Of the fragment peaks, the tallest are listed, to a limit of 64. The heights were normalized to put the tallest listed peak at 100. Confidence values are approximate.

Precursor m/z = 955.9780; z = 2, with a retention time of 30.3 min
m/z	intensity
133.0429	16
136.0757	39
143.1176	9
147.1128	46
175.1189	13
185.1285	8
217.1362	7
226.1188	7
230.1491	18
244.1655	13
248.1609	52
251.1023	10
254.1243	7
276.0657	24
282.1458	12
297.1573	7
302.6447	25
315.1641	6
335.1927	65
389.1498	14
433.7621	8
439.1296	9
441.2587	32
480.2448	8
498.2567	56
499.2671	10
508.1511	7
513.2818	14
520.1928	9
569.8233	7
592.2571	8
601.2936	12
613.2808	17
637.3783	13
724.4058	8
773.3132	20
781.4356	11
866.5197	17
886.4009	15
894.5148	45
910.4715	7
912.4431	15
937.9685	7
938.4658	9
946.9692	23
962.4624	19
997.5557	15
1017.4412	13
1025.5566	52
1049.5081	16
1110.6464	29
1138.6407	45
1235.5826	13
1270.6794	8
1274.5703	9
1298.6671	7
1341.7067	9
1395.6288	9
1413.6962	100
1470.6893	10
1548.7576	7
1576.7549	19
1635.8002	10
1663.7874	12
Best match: GLNRPVSGIMLC(cam)DYSTK (prob. 99%)
PTMs: carbamidomethylation on C12; Formula: C81H135N23O26S2; Precursor mass error: +1.3 ppm; Intensity explained: 79%; Backbone bonds with an ion: 12 of 16; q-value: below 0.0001; Organism: Echinococcus multilocularis; Observed mass: 1909.941 Da; Residues whose order the peaks leave open: G1-R4, P5-V6
Ion assignments: 133.0429 -> imm C(cam) | 136.0757 -> imm Y | 143.1176 -> a2 | 147.1128 -> y1 | 230.1491 -> y2-H2O | 248.1609 -> y2 | 251.1023 -> internal-YS | 276.0657 -> internal-C(cam)D | 335.1927 -> y3 | 389.1498 -> internal-LC(cam)D | 439.1296 -> internal-C(cam)DY | 441.2587 -> b4 | 480.2448 -> y4-H2O | 498.2567 -> y4 | 513.2818 -> b10^2 | 520.1928 -> internal-MLC(cam)D | 569.8233 -> b11^2 | 613.2808 -> y5 | 637.3783 -> b6 | 724.4058 -> b7 | 773.3132 -> y6 | 781.4356 -> b8 | 866.5197 -> a9 | 886.4009 -> y7 | 894.5148 -> b9 | 946.9692 -> precursor-H2O^2 | 997.5557 -> a10 | 1017.4412 -> y8 | 1025.5566 -> b10 | 1110.6464 -> a11 | 1138.6407 -> b11 | 1270.6794 -> a12 | 1274.5703 -> y11 | 1298.6671 -> b12 | 1413.6962 -> b13 | 1470.6893 -> y13 | 1548.7576 -> a14 | 1576.7549 -> b14 | 1635.8002 -> a15 | 1663.7874 -> b15

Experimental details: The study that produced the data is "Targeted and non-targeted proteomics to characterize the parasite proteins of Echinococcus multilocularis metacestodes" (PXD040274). The sample was taken from Echinococcus multilocularis. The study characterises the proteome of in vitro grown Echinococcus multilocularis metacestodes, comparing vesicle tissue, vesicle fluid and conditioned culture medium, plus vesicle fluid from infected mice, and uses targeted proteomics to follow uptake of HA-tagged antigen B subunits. Conditions of this sample: material: metacestode vesicle tissue; method: nanoLC C18, Q Exactive, data-dependent label-free. Proteolytic enzyme: trypsin. These are HCD spectra.